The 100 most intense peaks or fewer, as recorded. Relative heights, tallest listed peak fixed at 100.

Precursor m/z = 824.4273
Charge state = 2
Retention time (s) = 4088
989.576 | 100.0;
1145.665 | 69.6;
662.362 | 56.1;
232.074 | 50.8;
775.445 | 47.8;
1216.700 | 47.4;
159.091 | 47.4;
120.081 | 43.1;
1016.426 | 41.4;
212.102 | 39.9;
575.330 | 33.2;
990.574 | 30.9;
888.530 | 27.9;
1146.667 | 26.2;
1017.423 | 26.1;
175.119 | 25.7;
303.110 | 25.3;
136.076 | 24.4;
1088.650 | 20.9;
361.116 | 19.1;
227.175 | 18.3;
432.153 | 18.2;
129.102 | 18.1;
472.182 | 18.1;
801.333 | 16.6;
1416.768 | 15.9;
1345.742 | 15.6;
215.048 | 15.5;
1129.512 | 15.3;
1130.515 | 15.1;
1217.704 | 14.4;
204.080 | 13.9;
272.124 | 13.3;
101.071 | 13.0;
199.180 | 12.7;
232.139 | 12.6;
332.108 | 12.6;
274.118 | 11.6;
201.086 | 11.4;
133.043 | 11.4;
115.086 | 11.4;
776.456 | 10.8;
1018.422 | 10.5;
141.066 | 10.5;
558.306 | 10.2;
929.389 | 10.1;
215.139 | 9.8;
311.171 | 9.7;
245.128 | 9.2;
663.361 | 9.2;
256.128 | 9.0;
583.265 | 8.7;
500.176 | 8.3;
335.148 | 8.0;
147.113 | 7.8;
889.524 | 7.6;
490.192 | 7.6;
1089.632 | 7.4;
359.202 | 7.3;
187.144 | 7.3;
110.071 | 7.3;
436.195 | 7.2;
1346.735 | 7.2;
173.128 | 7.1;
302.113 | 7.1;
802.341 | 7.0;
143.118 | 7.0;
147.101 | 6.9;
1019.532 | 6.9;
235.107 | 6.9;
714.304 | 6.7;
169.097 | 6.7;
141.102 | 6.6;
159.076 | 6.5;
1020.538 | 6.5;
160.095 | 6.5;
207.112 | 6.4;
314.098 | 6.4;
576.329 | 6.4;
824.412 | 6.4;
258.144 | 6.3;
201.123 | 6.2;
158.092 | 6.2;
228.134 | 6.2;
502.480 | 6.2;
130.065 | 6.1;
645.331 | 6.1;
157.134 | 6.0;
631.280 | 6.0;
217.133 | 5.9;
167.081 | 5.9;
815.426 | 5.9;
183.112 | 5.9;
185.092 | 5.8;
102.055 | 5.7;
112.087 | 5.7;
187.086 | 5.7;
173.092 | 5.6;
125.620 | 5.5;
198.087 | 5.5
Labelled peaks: 175.119 (y1 +R) | 232.139 (y2 +G) | 575.330 (y5 +PFV) | 662.362 (y6 +S) | 775.445 (y7 +I) | 888.530 (y8 +L) | 989.576 (y9 +T) | 1088.650 (y10 +V) | 1145.665 (y11 +G) | 1216.700 (y12 +A) | 1345.742 (y13 +E) | 1416.768 (y14 +A) | 232.074 (b2 +AC(cam)) | 303.110 (b3 +A) | 432.153 (b4 +E) | 158.092 (y1-NH3) | 558.306 (y5-NH3) | 645.331 (y6-NH3) | 204.080 (a2) | 815.426 (parent-H2O^2+) | 167.081 (int SP-H2O) | 173.092 (int AE-CO) | 173.128 (int VT-CO) | 183.112 (int VT-H2O) | 185.092 (int SP) | 187.144 (int TL-CO) | 199.180 (int LI-CO) | 201.086 (int AE) | 201.123 (int VT) | 215.139 (int TL) | 217.133 (int PF-CO) | 227.175 (int LI) | 228.134 (int AGV) | 245.128 (int PF) | 258.144 (int GVT) | 272.124 (int AEA) | 361.116 (int C(cam)AE) | 102.055 (Imm-E) | 112.087 (Imm-R-NH3) | 120.081 (Imm-F) | 133.043 (Imm-C(cam)) | 576.329 (y5 M+1) | 663.361 (y6 M+1) | 990.574 (y9 M+1) | 1146.667 (y11 M+1) | 1217.704 (y12 M+1) | 1346.735 (y13 M+1)
Top hit: AC(cam)AEAGVTLISPFVGR
Certainty: 0.99
Could also be: none close
Modified residues: carbamidomethylation on C2; Chemical formula: C72H118N20O22S; Error: -3.0 ppm; Matched intensity: 60%; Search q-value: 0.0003; Protein: Transaldolase (TALDO1, P37837); Residues: 177-192; Neutral mass: 1646.840 Da; Order taken from the database: A1-C2, P12-V14

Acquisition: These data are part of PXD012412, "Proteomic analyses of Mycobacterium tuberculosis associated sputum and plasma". The study covers Mycobacterium tuberculosis and Homo sapiens. Sample conditions: extract: FASP tryptic digest. Peptides were generated by digestion with trypsin. Setup: Q Exactive, HCD.